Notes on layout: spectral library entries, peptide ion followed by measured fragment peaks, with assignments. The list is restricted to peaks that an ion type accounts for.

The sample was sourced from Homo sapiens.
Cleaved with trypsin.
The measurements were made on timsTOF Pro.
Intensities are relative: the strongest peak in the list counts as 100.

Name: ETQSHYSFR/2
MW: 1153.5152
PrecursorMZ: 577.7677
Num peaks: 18
322.192 7 y2
355.175 16 y5(2+)
398.691 9 y6(2+)
409.223 24 y3
453.718 5 y7-H2O(2+)
513.248 25 y8(2+)
555.255 5 y4-NH3
565.238 24 b5-H2O
572.282 100 y4
709.345 74 y5
728.303 8 b6-H2O
778.366 22 y6-H2O
796.372 55 y6
815.333 7 b7-H2O
907.411 40 y7-NH3
924.433 30 y7
1025.474 7 y8
1154.525 50 parent
Estimated probability: 99%

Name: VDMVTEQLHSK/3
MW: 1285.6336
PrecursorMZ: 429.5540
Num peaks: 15
332.164 5 int MVT
353.195 8 y3-H2O
371.201 15 y3
421.722 4 y7(2+)
462.250 6 y8-H2O(2+)
472.241 11 int TEQL
484.289 12 y4
595.329 8 y5-NH3
612.343 15 y5
723.385 5 y6-H2O
724.355 4 y6-NH3
741.386 26 y6
824.419 4 y7-H2O
842.439 100 y7
941.494 21 y8
Estimated probability: 99%

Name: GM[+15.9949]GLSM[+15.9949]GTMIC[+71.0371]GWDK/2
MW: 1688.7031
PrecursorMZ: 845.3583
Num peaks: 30
262.087 7 b3
262.140 5 y2
311.172 5 b4-CH4SO
347.176 19 a4
375.171 19 b4
444.196 5 b5-H2O
448.222 6 y3
462.204 5 b5
505.243 41 y4
545.240 5 b6-CH4SO
609.238 11 b6
666.267 6 b7
679.287 56 y5
703.313 4 b8-CH4SO
749.291 8 b8-H2O
792.374 25 y6
836.352 21 parent-H2O(2+)
880.340 5 b9-H2O
923.412 10 y7
1006.441 5 y8-H2O
1011.427 5 b10
1012.428 6 b10 isotope
1081.478 43 y9
1228.517 14 y10
1251.548 8 y11-CH4SO
1297.542 5 y11-H2O
1315.547 14 y11
1467.643 7 y13-H2O
1485.647 20 y13
1689.708 100 parent
Estimated probability: 99%

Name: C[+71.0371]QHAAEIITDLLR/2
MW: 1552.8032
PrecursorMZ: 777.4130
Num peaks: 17
440.172 7 b3
494.176 2 b4-NH3
511.208 6 b4
617.356 5 y5
626.357 10 y11(2+)
681.875 3 y12-NH3(2+)
711.286 4 b6
730.458 2 y6
768.408 3 parent-H2O(2+)
824.370 2 b7
843.531 5 y7
972.579 6 y8
1038.515 3 b9
1043.609 11 y9
1114.629 3 y10
1153.537 3 b10
1553.813 100 parent
Estimated probability: 99%